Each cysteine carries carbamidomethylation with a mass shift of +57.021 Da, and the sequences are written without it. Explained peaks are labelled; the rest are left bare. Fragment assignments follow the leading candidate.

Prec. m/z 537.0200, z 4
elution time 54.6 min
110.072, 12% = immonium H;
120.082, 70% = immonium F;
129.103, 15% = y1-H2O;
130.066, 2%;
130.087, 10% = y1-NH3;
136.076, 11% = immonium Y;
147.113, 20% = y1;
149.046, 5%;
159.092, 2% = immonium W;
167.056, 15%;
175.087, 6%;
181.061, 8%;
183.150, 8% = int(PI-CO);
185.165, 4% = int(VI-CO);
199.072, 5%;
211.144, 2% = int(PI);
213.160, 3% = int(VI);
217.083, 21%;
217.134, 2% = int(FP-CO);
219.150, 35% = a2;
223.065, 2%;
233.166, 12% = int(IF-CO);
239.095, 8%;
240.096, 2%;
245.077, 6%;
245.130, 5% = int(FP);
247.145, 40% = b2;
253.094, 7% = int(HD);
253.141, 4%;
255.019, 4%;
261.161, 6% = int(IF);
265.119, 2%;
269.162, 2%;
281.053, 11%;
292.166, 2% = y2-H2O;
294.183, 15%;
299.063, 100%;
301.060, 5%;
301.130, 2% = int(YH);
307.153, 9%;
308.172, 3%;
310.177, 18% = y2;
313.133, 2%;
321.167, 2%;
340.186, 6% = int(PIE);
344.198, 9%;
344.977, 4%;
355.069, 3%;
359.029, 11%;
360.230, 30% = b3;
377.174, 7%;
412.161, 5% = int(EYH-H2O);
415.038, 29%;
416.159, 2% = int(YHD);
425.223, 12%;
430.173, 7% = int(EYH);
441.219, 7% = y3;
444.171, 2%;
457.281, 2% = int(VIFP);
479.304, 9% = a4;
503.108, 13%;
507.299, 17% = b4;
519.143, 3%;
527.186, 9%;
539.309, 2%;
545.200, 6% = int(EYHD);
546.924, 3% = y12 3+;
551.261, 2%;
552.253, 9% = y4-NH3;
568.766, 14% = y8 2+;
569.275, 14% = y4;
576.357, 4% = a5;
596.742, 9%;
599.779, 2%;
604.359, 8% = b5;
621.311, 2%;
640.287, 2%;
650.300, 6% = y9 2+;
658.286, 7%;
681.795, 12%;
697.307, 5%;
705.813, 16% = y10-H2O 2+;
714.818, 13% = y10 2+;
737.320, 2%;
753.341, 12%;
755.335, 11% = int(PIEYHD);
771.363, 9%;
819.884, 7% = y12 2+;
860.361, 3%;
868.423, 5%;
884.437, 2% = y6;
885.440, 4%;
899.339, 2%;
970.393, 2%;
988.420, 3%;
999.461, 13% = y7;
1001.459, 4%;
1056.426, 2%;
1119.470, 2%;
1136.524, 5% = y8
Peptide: FVIFPIEYHDIW[+15.9949]QMYK [0.98]
Molecular formula: C106H145N21O25S
Precursor mass error: +3.2 ppm
Matched intensity: 53%
Bonds covered: 13 of 15
Protein: Ribonucleoside-diphosphate reductase subunit M2 (RRM2, P31350)
Position in protein: 80-95
Observed mass: 2144.051 Da
Residues whose order the peaks leave open: F1-V2, I11-W12

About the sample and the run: Sample species: Homo sapiens. The protease used was trypsin. Fragmentation type: HCD.